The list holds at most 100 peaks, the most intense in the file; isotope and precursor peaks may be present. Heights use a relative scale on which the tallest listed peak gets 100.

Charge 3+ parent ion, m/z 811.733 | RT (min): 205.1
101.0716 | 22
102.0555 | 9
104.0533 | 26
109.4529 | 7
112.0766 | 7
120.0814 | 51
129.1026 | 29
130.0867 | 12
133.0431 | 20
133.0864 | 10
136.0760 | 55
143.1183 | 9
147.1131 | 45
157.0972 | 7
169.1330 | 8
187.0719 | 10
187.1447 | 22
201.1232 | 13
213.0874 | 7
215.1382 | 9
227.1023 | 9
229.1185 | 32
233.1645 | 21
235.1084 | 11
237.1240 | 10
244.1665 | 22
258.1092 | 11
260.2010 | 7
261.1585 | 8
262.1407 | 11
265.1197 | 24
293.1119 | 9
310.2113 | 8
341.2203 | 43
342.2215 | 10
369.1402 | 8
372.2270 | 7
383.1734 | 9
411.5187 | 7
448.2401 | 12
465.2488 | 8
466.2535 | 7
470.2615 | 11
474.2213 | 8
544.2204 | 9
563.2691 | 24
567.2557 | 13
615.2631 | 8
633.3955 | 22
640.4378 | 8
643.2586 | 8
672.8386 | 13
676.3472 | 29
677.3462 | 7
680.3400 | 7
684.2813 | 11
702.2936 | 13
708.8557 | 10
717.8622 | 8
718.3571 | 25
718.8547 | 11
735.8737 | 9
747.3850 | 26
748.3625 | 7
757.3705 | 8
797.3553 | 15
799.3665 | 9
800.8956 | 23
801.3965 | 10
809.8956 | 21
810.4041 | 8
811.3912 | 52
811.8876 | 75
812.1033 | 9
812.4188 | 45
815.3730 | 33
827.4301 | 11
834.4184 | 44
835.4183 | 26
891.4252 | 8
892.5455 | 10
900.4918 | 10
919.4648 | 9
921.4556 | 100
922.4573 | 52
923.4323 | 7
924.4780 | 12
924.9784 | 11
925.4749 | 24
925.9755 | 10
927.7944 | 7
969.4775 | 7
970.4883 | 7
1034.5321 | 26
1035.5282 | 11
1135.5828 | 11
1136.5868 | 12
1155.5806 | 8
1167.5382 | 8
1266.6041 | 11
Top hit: VEEGEASLPSPAMTLSSAIDSVDK
Confidence: almost certain
Alternatives: -
Mods: none
Chemical formula: C102H169N25O41S
Theoretical neutral mass: 2432.1629 Da
Order taken from the database: V1-E2, E3-E5, P9-S10, P11-A12, S21-V22
Peak identities: 147.1131 -> y1; 262.1407 -> y2; 448.2401 -> y4; 563.2691 -> y5; 676.3472 -> y6; 747.3850 -> y7; 834.4184 -> y8; 921.4556 -> y9; 1034.5321 -> y10; 1135.5828 -> y11; 1266.6041 -> y12; 717.8622 -> y14(2+); 809.8956 -> y16(2+); 229.1185 -> b2; 544.2204 -> b5; 615.2631 -> b6; 702.2936 -> b7; 815.3730 -> b8; 1167.5382 -> b12; 129.1026 -> y1-18; 130.0867 -> y1-17; 708.8557 -> y14-18(2+); 800.8956 -> y16-18(2+); 684.2813 -> b7-18; 797.3553 -> b8-18; 201.1232 -> a2; 187.0719 -> internal-EG; 187.1447 -> internal-TL-28; 215.1382 -> internal-TL; 258.1092 -> internal-GEA; 102.0555 -> immonium E; 104.0533 -> immonium M; 677.3462 -> y6+i; 801.3965 -> y16-18(2+)+i; 810.4041 -> y16(2+)+i; 835.4183 -> y8+i; 922.4573 -> y9+i; 1035.5282 -> y10+i; 1136.5868 -> y11+i

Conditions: The sample material stems from Homo sapiens. Recorded for this sample: material: colorectal tissue, microdissected cells (FFPE); clinical group: adenoma. The protease here was trypsin. Fragmented using HCD.